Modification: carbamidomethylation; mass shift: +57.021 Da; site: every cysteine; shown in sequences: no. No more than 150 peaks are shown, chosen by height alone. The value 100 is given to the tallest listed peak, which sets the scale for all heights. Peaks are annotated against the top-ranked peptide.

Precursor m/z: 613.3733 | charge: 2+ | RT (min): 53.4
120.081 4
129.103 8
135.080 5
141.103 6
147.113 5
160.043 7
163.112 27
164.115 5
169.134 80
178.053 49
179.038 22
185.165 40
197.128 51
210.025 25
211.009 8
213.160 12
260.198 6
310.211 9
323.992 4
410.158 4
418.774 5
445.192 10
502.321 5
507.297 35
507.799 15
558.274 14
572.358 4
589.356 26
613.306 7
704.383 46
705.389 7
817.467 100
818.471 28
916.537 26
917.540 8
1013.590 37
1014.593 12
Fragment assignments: y1-H2O 129.103, y1 147.113, internal PV-CO 169.134, a2 185.165, internal PV 197.128, b2 213.160, y2 260.198, b3 310.211, internal IN(+0.98)SE 445.192, y4 502.321, y9 2+ 507.297, y9 2+ iso1 507.799, y5 589.356, y6 704.383, y6 iso1 705.389, y7 817.467, y7 iso1 818.471, y8 916.537, y8 iso1 917.540, y9 1013.590, y9 iso1 1014.593
ID: VLPVIN(+0.98)SELLK (99%)
Formula: C57H100N12O17 | Mass error: -0.7 ppm | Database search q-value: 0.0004 | Neutral mass: 1224.732 Da

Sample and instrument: Peptides were produced with trypsin as the protease. Acquisition details: instrument Q Exactive, fragmentation HCD.